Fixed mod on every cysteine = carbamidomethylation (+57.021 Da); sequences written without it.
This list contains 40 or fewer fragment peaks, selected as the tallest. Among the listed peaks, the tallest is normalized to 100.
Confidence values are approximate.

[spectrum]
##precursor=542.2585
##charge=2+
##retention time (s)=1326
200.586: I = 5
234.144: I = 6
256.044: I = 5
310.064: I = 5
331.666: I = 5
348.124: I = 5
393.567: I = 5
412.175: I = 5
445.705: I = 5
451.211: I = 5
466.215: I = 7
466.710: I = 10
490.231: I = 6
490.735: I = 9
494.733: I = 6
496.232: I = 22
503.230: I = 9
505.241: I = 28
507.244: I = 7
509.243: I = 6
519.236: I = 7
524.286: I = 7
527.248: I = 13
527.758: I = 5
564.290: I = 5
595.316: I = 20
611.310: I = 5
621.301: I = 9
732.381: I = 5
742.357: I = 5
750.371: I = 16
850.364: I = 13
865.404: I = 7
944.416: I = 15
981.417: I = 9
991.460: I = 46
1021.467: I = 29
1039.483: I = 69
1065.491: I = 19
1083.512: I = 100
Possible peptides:
  AFDWSKDSK (confidence 90%)
Calculated monoisotopic mass: 1082.5033 Da | Precursor error: -0.8 ppm | Backbone bonds with an ion: 4 of 8 | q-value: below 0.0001 | Stretches of unproven order: A1-F2, S5-D7, S8-K9
Marked peaks:
y2 234.144
y5 564.290
y6-H2O 732.381
y6 750.371
b7 850.364
y7 865.404

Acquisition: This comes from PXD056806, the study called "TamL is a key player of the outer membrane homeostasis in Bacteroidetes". Sample species: Flavobacterium johnsoniae. Conditions of this sample: medium: CYE medium. Digest: trypsin. Spectra from timsTOF Pro.